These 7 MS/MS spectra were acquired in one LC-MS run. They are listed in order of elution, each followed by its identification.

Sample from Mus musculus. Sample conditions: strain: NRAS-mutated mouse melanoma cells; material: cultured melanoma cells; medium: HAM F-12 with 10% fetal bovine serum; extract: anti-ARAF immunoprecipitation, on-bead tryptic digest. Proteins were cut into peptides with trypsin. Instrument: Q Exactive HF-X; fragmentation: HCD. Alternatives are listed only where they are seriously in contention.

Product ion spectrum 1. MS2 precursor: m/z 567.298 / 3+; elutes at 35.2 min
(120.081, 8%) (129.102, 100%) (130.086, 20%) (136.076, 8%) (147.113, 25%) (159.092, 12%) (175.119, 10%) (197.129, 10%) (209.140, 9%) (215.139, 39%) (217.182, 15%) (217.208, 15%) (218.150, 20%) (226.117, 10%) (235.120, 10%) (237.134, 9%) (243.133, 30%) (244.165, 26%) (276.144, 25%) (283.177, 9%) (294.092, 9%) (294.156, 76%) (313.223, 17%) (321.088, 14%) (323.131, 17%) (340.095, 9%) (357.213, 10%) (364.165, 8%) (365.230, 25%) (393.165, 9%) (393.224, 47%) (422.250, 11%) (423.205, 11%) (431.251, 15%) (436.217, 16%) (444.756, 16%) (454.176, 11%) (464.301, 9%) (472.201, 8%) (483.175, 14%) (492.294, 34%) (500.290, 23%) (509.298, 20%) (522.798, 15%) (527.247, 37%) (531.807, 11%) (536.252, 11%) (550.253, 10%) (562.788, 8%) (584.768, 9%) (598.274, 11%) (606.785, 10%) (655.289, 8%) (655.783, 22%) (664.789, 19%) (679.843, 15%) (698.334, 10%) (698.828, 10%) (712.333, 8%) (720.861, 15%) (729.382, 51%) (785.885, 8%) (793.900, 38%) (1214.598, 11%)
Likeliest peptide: LEVVRMTQQQENPK - 0.90
Matched intensity: 32%; Species: Mus musculus; Order not fixed by the main ion series: V4-T7, Q8-N12
Peak identities:
(120.081, 8%)[?] (129.102, 100%)[y1-18] (130.086, 20%)[y1-17] (136.076, 8%)[?] (147.113, 25%)[y1] (159.092, 12%)[?] (175.119, 10%)[?] (197.129, 10%)[?] (209.140, 9%)[?] (215.139, 39%)[a2] (217.182, 15%)[?] (217.208, 15%)[?] (218.150, 20%)[?] (226.117, 10%)[?] (235.120, 10%)[?] (237.134, 9%)[?] (243.133, 30%)[b2] (244.165, 26%)[y2] (276.144, 25%)[?] (283.177, 9%)[?] (294.092, 9%)[?] (294.156, 76%)[?] (313.223, 17%)[?] (321.088, 14%)[?] (323.131, 17%)[?] (340.095, 9%)[?] (357.213, 10%)[?] (364.165, 8%)[?] (365.230, 25%)[?] (393.165, 9%)[?] (393.224, 47%)[?] (422.250, 11%)[?] (423.205, 11%)[?] (431.251, 15%)[?] (436.217, 16%)[y7^2] (444.756, 16%)[?] (454.176, 11%)[?] (464.301, 9%)[?] (472.201, 8%)[?] (483.175, 14%)[?] (492.294, 34%)[?] (500.290, 23%)[?] (509.298, 20%)[?] (522.798, 15%)[?] (527.247, 37%)[?] (531.807, 11%)[?] (536.252, 11%)[?] (550.253, 10%)[?] (562.788, 8%)[?] (584.768, 9%)[?] (598.274, 11%)[?] (606.785, 10%)[?] (655.289, 8%)[?] (655.783, 22%)[?] (664.789, 19%)[?] (679.843, 15%)[y11^2] (698.334, 10%)[?] (698.828, 10%)[?] (712.333, 8%)[?] (720.861, 15%)[y12-17^2] (729.382, 51%)[y12^2] (785.885, 8%)[?] (793.900, 38%)[y13^2] (1214.598, 11%)[?]

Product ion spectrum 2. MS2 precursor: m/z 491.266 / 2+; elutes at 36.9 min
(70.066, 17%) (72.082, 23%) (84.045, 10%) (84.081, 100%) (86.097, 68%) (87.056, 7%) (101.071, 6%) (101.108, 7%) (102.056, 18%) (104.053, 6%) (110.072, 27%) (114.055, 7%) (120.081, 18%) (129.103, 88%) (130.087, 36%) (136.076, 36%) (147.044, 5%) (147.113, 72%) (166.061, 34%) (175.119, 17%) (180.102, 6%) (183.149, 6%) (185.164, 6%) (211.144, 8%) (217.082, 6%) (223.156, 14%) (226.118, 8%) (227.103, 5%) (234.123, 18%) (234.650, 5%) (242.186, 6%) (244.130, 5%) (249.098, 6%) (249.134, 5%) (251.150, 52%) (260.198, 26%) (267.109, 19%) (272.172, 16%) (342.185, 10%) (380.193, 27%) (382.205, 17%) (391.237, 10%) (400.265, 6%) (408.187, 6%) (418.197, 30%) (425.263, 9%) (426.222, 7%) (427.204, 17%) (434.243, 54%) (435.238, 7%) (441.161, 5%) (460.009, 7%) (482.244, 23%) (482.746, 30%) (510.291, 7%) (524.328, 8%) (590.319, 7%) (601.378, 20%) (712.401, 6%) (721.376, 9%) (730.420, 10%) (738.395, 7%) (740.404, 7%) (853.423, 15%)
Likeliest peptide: KDLDSYLK - 0.99
Matched intensity: 45%; Species: Mus musculus; Order not fixed by the main ion series: L3-D4, S5-Y6
Peak identities:
(70.066, 17%)[?] (72.082, 23%)[?] (84.045, 10%)[?] (84.081, 100%)[imm(K-17)] (86.097, 68%)[imm(L/I)] (87.056, 7%)[?] (101.071, 6%)[?] (101.108, 7%)[a1] (102.056, 18%)[?] (104.053, 6%)[?] (110.072, 27%)[?] (114.055, 7%)[?] (120.081, 18%)[?] (129.103, 88%)[y1-18] (130.087, 36%)[y1-17] (136.076, 36%)[imm(Y)] (147.044, 5%)[?] (147.113, 72%)[y1] (166.061, 34%)[?] (175.119, 17%)[?] (180.102, 6%)[?] (183.149, 6%)[?] (185.164, 6%)[?] (211.144, 8%)[?] (217.082, 6%)[?] (223.156, 14%)[?] (226.118, 8%)[b2-18] (227.103, 5%)[b2-17] (234.123, 18%)[?] (234.650, 5%)[?] (242.186, 6%)[y2-18] (244.130, 5%)[b2] (249.098, 6%)[?] (249.134, 5%)[?] (251.150, 52%)[?] (260.198, 26%)[y2] (267.109, 19%)[?] (272.172, 16%)[?] (342.185, 10%)[?] (380.193, 27%)[?] (382.205, 17%)[?] (391.237, 10%)[?] (400.265, 6%)[?] (408.187, 6%)[?] (418.197, 30%)[?] (425.263, 9%)[?] (426.222, 7%)[?] (427.204, 17%)[?] (434.243, 54%)[?] (435.238, 7%)[?] (441.161, 5%)[?] (460.009, 7%)[?] (482.244, 23%)[?] (482.746, 30%)[parent-17^2] (510.291, 7%)[y4] (524.328, 8%)[?] (590.319, 7%)[?] (601.378, 20%)[?] (712.401, 6%)[?] (721.376, 9%)[y6-17] (730.420, 10%)[?] (738.395, 7%)[y6] (740.404, 7%)[?] (853.423, 15%)[y7]
Likely co-fragmented peptide: IHEPIMLK (2+, m/z 490.78): b2 = 251.150; b3 = 380.193; y3 = 391.237; y5 = 601.378; y6 = 730.420

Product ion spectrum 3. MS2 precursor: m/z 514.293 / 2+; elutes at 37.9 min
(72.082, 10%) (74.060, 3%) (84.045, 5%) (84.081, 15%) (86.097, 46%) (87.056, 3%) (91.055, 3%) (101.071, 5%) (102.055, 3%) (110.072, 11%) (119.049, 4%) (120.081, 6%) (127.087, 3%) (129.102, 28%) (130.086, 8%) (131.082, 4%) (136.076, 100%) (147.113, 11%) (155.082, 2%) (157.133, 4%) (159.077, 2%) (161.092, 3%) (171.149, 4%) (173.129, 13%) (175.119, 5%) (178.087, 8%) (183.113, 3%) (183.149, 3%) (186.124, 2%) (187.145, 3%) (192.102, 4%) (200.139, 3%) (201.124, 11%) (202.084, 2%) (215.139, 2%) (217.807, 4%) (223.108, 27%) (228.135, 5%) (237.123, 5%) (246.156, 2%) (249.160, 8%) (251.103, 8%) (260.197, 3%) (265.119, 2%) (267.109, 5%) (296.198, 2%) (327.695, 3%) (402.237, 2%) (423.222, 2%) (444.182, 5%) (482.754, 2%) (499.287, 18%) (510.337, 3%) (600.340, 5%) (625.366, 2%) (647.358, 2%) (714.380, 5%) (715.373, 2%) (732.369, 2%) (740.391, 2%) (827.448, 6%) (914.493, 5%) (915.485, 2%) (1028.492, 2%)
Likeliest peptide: ISLNTPPGTK - 0.99
Matched intensity: 36%; Species: Mus musculus; Order not fixed by the main ion series: P7-T9
Peak identities:
(72.082, 10%)[?] (74.060, 3%)[imm(T)] (84.045, 5%)[?] (84.081, 15%)[imm(K-17)] (86.097, 46%)[imm(L/I)] (87.056, 3%)[imm(N)] (91.055, 3%)[?] (101.071, 5%)[?] (102.055, 3%)[?] (110.072, 11%)[?] (119.049, 4%)[?] (120.081, 6%)[?] (127.087, 3%)[?] (129.102, 28%)[y1-18] (130.086, 8%)[y1-17] (131.082, 4%)[?] (136.076, 100%)[?] (147.113, 11%)[y1] (155.082, 2%)[?] (157.133, 4%)[?] (159.077, 2%)[?] (161.092, 3%)[?] (171.149, 4%)[?] (173.129, 13%)[a2] (175.119, 5%)[?] (178.087, 8%)[?] (183.113, 3%)[b2-18] (183.149, 3%)[?] (186.124, 2%)[?] (187.145, 3%)[?] (192.102, 4%)[?] (200.139, 3%)[?] (201.124, 11%)[b2] (202.084, 2%)[?] (215.139, 2%)[?] (217.807, 4%)[?] (223.108, 27%)[?] (228.135, 5%)[?] (237.123, 5%)[?] (246.156, 2%)[?] (249.160, 8%)[?] (251.103, 8%)[?] (260.197, 3%)[?] (265.119, 2%)[?] (267.109, 5%)[?] (296.198, 2%)[b3-18] (327.695, 3%)[?] (402.237, 2%)[y4] (423.222, 2%)[?] (444.182, 5%)[?] (482.754, 2%)[?] (499.287, 18%)[y5] (510.337, 3%)[?] (600.340, 5%)[y6] (625.366, 2%)[?] (647.358, 2%)[?] (714.380, 5%)[y7] (715.373, 2%)[?] (732.369, 2%)[?] (740.391, 2%)[?] (827.448, 6%)[?] (914.493, 5%)[y9] (915.485, 2%)[?] (1028.492, 2%)[?]

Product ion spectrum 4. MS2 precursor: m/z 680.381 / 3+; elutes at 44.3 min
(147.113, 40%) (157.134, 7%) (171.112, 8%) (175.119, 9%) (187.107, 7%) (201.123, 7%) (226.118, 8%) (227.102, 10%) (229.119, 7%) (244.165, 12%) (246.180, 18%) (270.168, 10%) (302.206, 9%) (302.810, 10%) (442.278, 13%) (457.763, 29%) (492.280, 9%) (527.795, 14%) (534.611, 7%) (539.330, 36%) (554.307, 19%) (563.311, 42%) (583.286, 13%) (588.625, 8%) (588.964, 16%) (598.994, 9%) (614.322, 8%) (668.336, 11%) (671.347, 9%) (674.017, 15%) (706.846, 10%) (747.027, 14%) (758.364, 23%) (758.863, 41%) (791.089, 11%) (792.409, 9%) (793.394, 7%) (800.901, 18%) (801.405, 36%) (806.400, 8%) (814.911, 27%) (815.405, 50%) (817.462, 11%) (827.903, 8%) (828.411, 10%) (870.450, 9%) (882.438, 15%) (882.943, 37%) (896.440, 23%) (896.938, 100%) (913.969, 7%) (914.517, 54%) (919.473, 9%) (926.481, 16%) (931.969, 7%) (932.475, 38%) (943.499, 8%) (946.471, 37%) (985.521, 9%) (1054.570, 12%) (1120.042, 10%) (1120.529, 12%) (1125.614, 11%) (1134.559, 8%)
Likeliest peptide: AIHRIYGDKAPEVIESLK - 0.90
Matched intensity: 23%; Species: Mus musculus; Order not fixed by the main ion series: A1-D8, E12-L17
Peak identities:
(147.113, 40%)[y1] (157.134, 7%)[a2] (171.112, 8%)[?] (175.119, 9%)[?] (187.107, 7%)[?] (201.123, 7%)[?] (226.118, 8%)[?] (227.102, 10%)[?] (229.119, 7%)[?] (244.165, 12%)[?] (246.180, 18%)[?] (270.168, 10%)[?] (302.206, 9%)[?] (302.810, 10%)[?] (442.278, 13%)[?] (457.763, 29%)[y8^2] (492.280, 9%)[?] (527.795, 14%)[b9^2] (534.611, 7%)[?] (539.330, 36%)[?] (554.307, 19%)[b10-18^2] (563.311, 42%)[b10^2] (583.286, 13%)[?] (588.625, 8%)[?] (588.964, 16%)[?] (598.994, 9%)[?] (614.322, 8%)[?] (668.336, 11%)[?] (671.347, 9%)[?] (674.017, 15%)[?] (706.846, 10%)[?] (747.027, 14%)[?] (758.364, 23%)[?] (758.863, 41%)[?] (791.089, 11%)[?] (792.409, 9%)[?] (793.394, 7%)[?] (800.901, 18%)[?] (801.405, 36%)[?] (806.400, 8%)[?] (814.911, 27%)[?] (815.405, 50%)[?] (817.462, 11%)[y7] (827.903, 8%)[?] (828.411, 10%)[?] (870.450, 9%)[?] (882.438, 15%)[?] (882.943, 37%)[?] (896.440, 23%)[?] (896.938, 100%)[?] (913.969, 7%)[?] (914.517, 54%)[y8] (919.473, 9%)[?] (926.481, 16%)[b8] (931.969, 7%)[?] (932.475, 38%)[?] (943.499, 8%)[?] (946.471, 37%)[?] (985.521, 9%)[?] (1054.570, 12%)[b9] (1120.042, 10%)[?] (1120.529, 12%)[?] (1125.614, 11%)[b10] (1134.559, 8%)[?]

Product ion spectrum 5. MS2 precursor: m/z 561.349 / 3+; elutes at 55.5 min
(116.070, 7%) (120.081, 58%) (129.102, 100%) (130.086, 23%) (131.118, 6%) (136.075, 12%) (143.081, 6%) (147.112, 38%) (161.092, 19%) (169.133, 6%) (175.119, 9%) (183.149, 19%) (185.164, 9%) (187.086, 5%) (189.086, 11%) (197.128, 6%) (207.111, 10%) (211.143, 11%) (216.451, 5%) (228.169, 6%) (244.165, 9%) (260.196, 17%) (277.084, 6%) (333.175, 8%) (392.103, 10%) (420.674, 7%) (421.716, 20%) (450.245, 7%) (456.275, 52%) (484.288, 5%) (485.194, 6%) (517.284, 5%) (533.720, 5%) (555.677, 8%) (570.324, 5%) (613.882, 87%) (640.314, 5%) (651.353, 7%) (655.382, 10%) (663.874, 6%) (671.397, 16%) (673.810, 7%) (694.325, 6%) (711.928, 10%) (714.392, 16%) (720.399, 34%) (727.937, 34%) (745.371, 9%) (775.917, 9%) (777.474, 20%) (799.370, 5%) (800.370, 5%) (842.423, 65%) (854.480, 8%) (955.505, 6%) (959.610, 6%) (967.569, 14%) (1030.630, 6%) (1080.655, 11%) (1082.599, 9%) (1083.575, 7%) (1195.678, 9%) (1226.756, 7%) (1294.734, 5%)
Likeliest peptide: KVIDPVAPRYVALLK - 0.99
Matched intensity: 48%; Species: Mus musculus; Order not fixed by the main ion series: P5-V6, P8-Y10, V11-A12
Peak identities:
(116.070, 7%)[?] (120.081, 58%)[?] (129.102, 100%)[y1-18] (130.086, 23%)[y1-17] (131.118, 6%)[?] (136.075, 12%)[imm(Y)] (143.081, 6%)[?] (147.112, 38%)[y1] (161.092, 19%)[?] (169.133, 6%)[?] (175.119, 9%)[?] (183.149, 19%)[?] (185.164, 9%)[?] (187.086, 5%)[?] (189.086, 11%)[?] (197.128, 6%)[?] (207.111, 10%)[?] (211.143, 11%)[b2-17] (216.451, 5%)[?] (228.169, 6%)[b2] (244.165, 9%)[?] (260.196, 17%)[y2] (277.084, 6%)[?] (333.175, 8%)[?] (392.103, 10%)[?] (420.674, 7%)[?] (421.716, 20%)[?] (450.245, 7%)[?] (456.275, 52%)[b4] (484.288, 5%)[?] (485.194, 6%)[?] (517.284, 5%)[?] (533.720, 5%)[?] (555.677, 8%)[parent-17^3] (570.324, 5%)[b10^2] (613.882, 87%)[y11^2] (640.314, 5%)[?] (651.353, 7%)[?] (655.382, 10%)[b12^2] (663.874, 6%)[?] (671.397, 16%)[y12^2] (673.810, 7%)[?] (694.325, 6%)[?] (711.928, 10%)[b13^2] (714.392, 16%)[?] (720.399, 34%)[?] (727.937, 34%)[y13^2] (745.371, 9%)[?] (775.917, 9%)[?] (777.474, 20%)[y14^2] (799.370, 5%)[?] (800.370, 5%)[?] (842.423, 65%)[?] (854.480, 8%)[?] (955.505, 6%)[?] (959.610, 6%)[y8] (967.569, 14%)[?] (1030.630, 6%)[y9] (1080.655, 11%)[?] (1082.599, 9%)[?] (1083.575, 7%)[?] (1195.678, 9%)[?] (1226.756, 7%)[y11] (1294.734, 5%)[?]

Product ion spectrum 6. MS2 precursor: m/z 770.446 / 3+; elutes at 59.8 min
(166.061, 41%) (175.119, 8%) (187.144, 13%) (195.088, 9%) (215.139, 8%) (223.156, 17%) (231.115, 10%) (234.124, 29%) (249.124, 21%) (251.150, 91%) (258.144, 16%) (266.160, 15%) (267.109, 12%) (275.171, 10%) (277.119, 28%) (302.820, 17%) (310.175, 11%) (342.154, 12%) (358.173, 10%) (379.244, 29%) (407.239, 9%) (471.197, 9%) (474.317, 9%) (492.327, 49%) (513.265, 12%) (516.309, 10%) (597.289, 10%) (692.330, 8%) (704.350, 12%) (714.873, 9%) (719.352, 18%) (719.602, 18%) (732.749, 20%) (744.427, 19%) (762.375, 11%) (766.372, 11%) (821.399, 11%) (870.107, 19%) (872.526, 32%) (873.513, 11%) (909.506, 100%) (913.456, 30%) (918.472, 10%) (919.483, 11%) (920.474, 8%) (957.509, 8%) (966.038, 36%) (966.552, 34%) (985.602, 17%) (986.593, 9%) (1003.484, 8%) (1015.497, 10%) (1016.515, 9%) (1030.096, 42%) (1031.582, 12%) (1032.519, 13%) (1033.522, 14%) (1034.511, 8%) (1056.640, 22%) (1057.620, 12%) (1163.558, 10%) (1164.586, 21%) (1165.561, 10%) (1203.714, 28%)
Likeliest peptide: IHKLPDTTSIFALKEVQLQK - 0.99
Matched intensity: 47%; Species: Mus musculus; Order not fixed by the main ion series: P5-I10, E15-V16, Q17-L18, Q19-K20
Peak identities:
(166.061, 41%)[?] (175.119, 8%)[?] (187.144, 13%)[?] (195.088, 9%)[?] (215.139, 8%)[?] (223.156, 17%)[a2] (231.115, 10%)[?] (234.124, 29%)[?] (249.124, 21%)[?] (251.150, 91%)[b2] (258.144, 16%)[y2-17] (266.160, 15%)[int. HK] (267.109, 12%)[?] (275.171, 10%)[y2] (277.119, 28%)[?] (302.820, 17%)[?] (310.175, 11%)[?] (342.154, 12%)[?] (358.173, 10%)[?] (379.244, 29%)[b3] (407.239, 9%)[?] (471.197, 9%)[?] (474.317, 9%)[b4-18] (492.327, 49%)[b4] (513.265, 12%)[?] (516.309, 10%)[y4] (597.289, 10%)[?] (692.330, 8%)[?] (704.350, 12%)[?] (714.873, 9%)[?] (719.352, 18%)[?] (719.602, 18%)[?] (732.749, 20%)[y19^3] (744.427, 19%)[y6] (762.375, 11%)[?] (766.372, 11%)[?] (821.399, 11%)[?] (870.107, 19%)[?] (872.526, 32%)[y7] (873.513, 11%)[?] (909.506, 100%)[y16^2] (913.456, 30%)[?] (918.472, 10%)[?] (919.483, 11%)[?] (920.474, 8%)[?] (957.509, 8%)[?] (966.038, 36%)[y17^2] (966.552, 34%)[?] (985.602, 17%)[y8] (986.593, 9%)[?] (1003.484, 8%)[?] (1015.497, 10%)[?] (1016.515, 9%)[?] (1030.096, 42%)[y18^2] (1031.582, 12%)[?] (1032.519, 13%)[?] (1033.522, 14%)[?] (1034.511, 8%)[?] (1056.640, 22%)[y9] (1057.620, 12%)[?] (1163.558, 10%)[?] (1164.586, 21%)[?] (1165.561, 10%)[?] (1203.714, 28%)[y10]

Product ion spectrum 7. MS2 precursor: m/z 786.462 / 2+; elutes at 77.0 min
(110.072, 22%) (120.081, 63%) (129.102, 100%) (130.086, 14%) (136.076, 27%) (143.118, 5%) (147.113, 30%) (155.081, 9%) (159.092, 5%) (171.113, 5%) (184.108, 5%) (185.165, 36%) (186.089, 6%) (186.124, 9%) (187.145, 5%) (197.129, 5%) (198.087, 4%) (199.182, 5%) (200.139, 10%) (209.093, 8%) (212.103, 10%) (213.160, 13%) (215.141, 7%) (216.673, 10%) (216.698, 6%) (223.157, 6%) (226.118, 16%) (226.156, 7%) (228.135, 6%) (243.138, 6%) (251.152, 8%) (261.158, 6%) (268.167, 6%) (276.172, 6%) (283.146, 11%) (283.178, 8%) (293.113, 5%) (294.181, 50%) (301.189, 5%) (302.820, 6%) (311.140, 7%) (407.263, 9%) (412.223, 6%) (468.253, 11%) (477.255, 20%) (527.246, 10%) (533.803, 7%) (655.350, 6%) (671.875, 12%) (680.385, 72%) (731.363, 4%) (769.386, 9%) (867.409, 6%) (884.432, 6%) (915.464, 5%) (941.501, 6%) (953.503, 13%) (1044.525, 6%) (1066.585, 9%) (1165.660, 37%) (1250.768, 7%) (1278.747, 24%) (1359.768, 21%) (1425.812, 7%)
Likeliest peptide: LVPGAREVLTEIFK - 0.90
Matched intensity: 61%; Species: Mus musculus; Order not fixed by the main ion series: L1-V2, P3-E11
Peak identities:
(110.072, 22%)[?] (120.081, 63%)[imm(F)] (129.102, 100%)[y1-18] (130.086, 14%)[y1-17] (136.076, 27%)[?] (143.118, 5%)[?] (147.113, 30%)[y1] (155.081, 9%)[int. PG] (159.092, 5%)[?] (171.113, 5%)[?] (184.108, 5%)[?] (185.165, 36%)[a2] (186.089, 6%)[?] (186.124, 9%)[?] (187.145, 5%)[int. LT-28] (197.129, 5%)[int. VP] (198.087, 4%)[?] (199.182, 5%)[?] (200.139, 10%)[?] (209.093, 8%)[?] (212.103, 10%)[?] (213.160, 13%)[b2] (215.141, 7%)[int. LT] (216.673, 10%)[?] (216.698, 6%)[?] (223.157, 6%)[?] (226.118, 16%)[int. PGA] (226.156, 7%)[?] (228.135, 6%)[?] (243.138, 6%)[?] (251.152, 8%)[?] (261.158, 6%)[int. IF] (268.167, 6%)[?] (276.172, 6%)[y2-18] (283.146, 11%)[?] (283.178, 8%)[?] (293.113, 5%)[?] (294.181, 50%)[y2] (301.189, 5%)[?] (302.820, 6%)[?] (311.140, 7%)[?] (407.263, 9%)[y3] (412.223, 6%)[?] (468.253, 11%)[?] (477.255, 20%)[?] (527.246, 10%)[?] (533.803, 7%)[?] (655.350, 6%)[?] (671.875, 12%)[y12-17^2] (680.385, 72%)[y12^2] (731.363, 4%)[?] (769.386, 9%)[?] (867.409, 6%)[?] (884.432, 6%)[?] (915.464, 5%)[?] (941.501, 6%)[?] (953.503, 13%)[?] (1044.525, 6%)[?] (1066.585, 9%)[?] (1165.660, 37%)[b11] (1250.768, 7%)[?] (1278.747, 24%)[b12] (1359.768, 21%)[y12] (1425.812, 7%)[b13]